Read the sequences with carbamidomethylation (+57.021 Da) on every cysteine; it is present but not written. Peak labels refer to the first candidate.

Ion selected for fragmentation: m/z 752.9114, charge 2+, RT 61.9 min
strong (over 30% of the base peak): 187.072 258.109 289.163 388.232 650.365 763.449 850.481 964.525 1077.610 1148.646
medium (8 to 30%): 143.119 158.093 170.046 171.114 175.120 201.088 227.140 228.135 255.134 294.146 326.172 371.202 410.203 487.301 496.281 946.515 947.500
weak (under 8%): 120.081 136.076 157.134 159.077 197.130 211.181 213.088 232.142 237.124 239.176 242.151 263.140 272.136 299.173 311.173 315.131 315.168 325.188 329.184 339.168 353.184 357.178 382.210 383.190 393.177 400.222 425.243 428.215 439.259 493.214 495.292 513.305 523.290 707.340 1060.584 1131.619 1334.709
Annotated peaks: y(1) (175.120), y(2) (232.142), y(3) (289.163), y(4) (388.232), y(5) (487.301), y(6) (650.365), y(7) (763.449), y(8) (850.481), y(9) (964.525), y(10) (1077.610), y(11) (1148.646), y(13) (1334.709), b(2) (171.114), b(3) (228.135), b(4) (357.178), b(5) (428.215), y(1)-NH3 (158.093), y(3)-NH3 (272.136), y(4)-NH3 (371.202), y(9)-H2O (946.515), y(9)-NH3 (947.500), y(10)-NH3 (1060.584), y(11)-NH3 (1131.619), b(4)-H2O (339.168), b(5)-H2O (410.203), b(6)-H2O (523.290), a(2) (143.119), a(4) (329.184), a(5) (400.222), internal-GE-CO (159.077), internal-GE (187.072), internal-EA (201.088), internal-GEA (258.109), internal-YV (263.140), internal-ALN (299.173), internal-LNS (315.168), immonium Y (136.076)
Best match: GLGEALNSIYVVGGR [99%]
Molecular formula: C66H109N19O21; Mass error: +2.5 ppm; Cleavages seen: 13 of 14; From protein: Kelch-like protein 40 (KLHL40, Q2TBA0); Residues: 406-420; Observed mass: 1503.808 Da; Order not fixed by the main ion series: G1-L2

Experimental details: The sample under study is from Homo sapiens. Acquired with HCD fragmentation.